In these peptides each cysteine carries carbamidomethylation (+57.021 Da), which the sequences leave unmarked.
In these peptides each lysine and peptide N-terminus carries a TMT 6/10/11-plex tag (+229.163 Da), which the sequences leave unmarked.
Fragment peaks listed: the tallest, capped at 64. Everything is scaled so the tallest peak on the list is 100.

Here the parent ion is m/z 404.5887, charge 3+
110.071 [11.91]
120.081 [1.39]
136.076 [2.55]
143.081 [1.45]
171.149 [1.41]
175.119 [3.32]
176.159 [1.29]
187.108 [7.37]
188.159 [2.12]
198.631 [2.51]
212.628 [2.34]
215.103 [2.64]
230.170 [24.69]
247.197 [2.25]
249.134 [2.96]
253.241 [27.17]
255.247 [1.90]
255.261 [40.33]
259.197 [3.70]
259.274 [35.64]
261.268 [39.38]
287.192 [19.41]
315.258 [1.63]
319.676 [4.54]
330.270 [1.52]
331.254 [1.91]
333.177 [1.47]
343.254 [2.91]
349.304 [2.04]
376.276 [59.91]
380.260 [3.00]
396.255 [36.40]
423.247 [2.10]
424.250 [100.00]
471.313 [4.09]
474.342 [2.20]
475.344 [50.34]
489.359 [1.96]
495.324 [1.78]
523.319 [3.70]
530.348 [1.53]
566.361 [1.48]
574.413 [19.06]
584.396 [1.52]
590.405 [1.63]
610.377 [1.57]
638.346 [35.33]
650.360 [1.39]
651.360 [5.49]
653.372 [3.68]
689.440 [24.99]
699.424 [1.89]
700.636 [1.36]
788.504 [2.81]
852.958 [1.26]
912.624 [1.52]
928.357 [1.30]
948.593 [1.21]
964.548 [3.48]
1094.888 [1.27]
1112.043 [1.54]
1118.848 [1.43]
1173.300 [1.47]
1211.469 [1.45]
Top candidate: GHVDVVK (prob. 0.99)
PTMs: only the fixed ones
Share of listed intensity explained: 64%
Observed mass: 1210.744 Da
Order not fixed by the main ion series: none
Assigned peaks:
376.276: y1 +K
475.344: y2 +V
574.413: y3 +V
689.440: y4 +D
788.504: y5 +V
287.192: b1 +G
424.250: b2 +H
212.628: b2^2+
523.319: b3 +V
638.346: b4 +D
319.676: b4^2+
259.197: a1
396.255: a2
495.324: a3
187.108: internal VD-28
215.103: internal VD
110.071: Imm-H
230.170: whole tag

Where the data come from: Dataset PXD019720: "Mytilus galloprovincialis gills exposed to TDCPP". The sample under study is from Mytilus galloprovincialis. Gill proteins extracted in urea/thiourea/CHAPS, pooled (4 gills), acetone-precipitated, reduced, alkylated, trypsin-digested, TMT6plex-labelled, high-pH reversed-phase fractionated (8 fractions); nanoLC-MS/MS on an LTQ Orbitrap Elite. Recorded for this sample: run type: fraction series; material: gills; mixed conditions: control, solvent control (acetone) and TDCPP 10 µg/L at 7 and 28 days; extract: high pH reversed-phase peptide fraction; fraction: fraction 4. Protein cleavage by trypsin. Data were collected on LTQ Orbitrap Elite.